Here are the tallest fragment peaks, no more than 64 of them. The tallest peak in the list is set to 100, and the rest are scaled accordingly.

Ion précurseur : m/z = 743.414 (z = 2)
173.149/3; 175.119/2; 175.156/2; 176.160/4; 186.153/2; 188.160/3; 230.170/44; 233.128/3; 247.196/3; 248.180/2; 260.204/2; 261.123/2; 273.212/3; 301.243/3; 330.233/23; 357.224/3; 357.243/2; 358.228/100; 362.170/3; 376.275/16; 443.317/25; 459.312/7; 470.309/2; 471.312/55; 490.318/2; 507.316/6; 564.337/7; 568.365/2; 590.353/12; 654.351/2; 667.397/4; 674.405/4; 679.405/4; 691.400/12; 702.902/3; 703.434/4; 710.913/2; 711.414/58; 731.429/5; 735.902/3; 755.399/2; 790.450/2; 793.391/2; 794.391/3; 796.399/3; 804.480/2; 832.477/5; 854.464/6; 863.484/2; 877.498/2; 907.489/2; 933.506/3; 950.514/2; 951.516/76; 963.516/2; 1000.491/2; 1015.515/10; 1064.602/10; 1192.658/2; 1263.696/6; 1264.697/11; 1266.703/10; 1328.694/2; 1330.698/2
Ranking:
#1 (tmt)-QIPYTM(ox)MK(tmt), 0.90
#2 (tmt)-QIPYTMM(ox)K(tmt), 0.10
Localization is not certain.
Molecular formula: C61[13C]8H114N12[15N]2O17S2
Calculated monoisotopic mass: 1484.8137 Da
Intensity explained: 79%
Bond coverage: 7 of 7
Order not shown by the fragments: none
Explained peaks, assuming the first: 358.23 (b1) | 951.52 (y6-CH4SO) | 711.41 (p-CH4SO 2+) | 471.31 (b2) | 230.17 (cleaved tag) | 443.32 (a2) | 330.23 (a1) | 376.28 (y1) | 691.40 (y4-CH4SO) | 590.35 (y3-CH4SO) | 1015.52 (y6) | 1064.60 (y7-CH4SO) | 854.46 (y5-CH4SO) | 507.32 (y2) | 731.43 (b4) | 832.48 (b5) | 703.43 (a4) | 362.17 (int PYT) | 233.13 (int PY-CO) | 755.40 (y4) | 261.12 (int PY) | 804.48 (a5) | 654.35 (y3) | 568.37 (b3)

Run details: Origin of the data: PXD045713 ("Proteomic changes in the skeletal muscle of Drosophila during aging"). Material from Drosophila melanogaster was analysed. Experimental condition: run type: fraction series; strain: w1118; material: thorax (skeletal muscle), male; mixed conditions: age 1 week and 8 weeks; fraction: 7. The peptides come from proteins digested with trypsin. Precursors were fragmented using HCD; instrument: Orbitrap Fusion.